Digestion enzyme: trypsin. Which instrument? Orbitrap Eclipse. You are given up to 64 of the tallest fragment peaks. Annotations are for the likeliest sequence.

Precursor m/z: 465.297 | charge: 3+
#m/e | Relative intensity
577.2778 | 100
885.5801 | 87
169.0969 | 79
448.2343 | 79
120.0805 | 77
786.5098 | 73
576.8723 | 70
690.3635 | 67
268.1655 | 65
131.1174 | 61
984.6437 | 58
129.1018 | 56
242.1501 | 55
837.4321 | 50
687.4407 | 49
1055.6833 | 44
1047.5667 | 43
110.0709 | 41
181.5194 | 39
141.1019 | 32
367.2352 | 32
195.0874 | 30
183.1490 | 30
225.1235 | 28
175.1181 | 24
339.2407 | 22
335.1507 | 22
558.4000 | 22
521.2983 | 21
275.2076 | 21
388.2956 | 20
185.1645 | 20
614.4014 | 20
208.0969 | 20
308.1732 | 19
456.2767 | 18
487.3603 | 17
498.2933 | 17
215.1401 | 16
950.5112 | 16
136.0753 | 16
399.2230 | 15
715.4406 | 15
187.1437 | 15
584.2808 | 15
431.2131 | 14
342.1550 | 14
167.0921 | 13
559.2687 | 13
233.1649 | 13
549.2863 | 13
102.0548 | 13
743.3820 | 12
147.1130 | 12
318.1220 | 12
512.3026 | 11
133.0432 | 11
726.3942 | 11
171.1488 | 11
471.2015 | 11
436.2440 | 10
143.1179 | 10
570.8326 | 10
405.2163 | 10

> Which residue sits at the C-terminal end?
The residue is lysine (K).

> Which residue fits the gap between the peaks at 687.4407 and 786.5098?
Here the gap is 99.0691, a match for valine (V) with its residue mass of 99.0684.

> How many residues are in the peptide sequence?
13 residues.

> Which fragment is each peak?
147.1130 y1 +K; 275.2076 y2 +K; 388.2956 y3 +L; 487.3603 y4 +V; 558.4000 y5 +A; 687.4407 y6 +E; 786.5098 y7 +V; 885.5801 y8 +V; 984.6437 y9 +V; 1055.6833 y10 +A; 576.8723 y11^2 +P; 242.1501 b2 +LQ; 129.1018 y1-H2O; 225.1235 b2-NH3; 268.1655 internal PAV; 367.2352 internal PAVV; 399.2230 internal VVEA; 102.0548 imm(E)

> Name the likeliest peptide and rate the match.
{"LQPAVVVEAVLKK": "confident, 99%"}

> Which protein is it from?
AP2 domain transcription factor AP2VIII-2 (AP2VIII2, S8GJZ9), residues 1211 to 1223.

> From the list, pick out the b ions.
b2.